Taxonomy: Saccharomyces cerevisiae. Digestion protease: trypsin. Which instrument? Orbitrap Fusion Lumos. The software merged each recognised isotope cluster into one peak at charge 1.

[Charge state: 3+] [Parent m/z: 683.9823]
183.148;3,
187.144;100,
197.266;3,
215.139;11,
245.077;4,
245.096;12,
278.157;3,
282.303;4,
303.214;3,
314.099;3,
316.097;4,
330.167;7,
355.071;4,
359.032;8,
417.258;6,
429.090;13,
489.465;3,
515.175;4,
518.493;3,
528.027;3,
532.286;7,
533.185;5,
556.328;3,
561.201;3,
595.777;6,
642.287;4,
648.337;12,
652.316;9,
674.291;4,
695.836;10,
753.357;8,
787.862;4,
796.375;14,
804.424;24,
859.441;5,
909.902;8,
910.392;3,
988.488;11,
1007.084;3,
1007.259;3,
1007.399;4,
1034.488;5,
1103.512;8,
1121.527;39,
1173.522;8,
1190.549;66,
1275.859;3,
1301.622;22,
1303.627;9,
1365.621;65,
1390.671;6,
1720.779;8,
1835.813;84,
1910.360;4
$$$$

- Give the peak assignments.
  y2 +KR (303.214) | y3 +N (417.258) | y4 +D (532.286) | y7 +NNV (859.441) | y8 +E (988.488) | y9 +D (1103.512) | y10 +S (1190.549) | y10(2+) (595.777) | y11 +I (1303.627) | y11(2+) (652.316) | y12 +S (1390.671) | y12(2+) (695.836) | y14(2+) +SN (796.375) | y15 +E (1720.779) | y16 +D (1835.813) | b2 +TI (215.139) | b3 +D (330.167) | y10-NH3 (1173.522) | y14-NH3(2+) (787.862) | y16-NH3(2+) (909.902) | a2 (187.144) | int DE (245.077)

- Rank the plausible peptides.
  TIDESNSISDENNVDNKR (very high, 99%)

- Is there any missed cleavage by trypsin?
  Cleavage was missed after K17, for a total of 1.

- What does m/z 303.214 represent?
  m/z 303.214 = y2; the last 2 residues (KR), charge 1+.

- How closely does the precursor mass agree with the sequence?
  The deviation from the calculated m/z of 683.9822 is +0.2 ppm.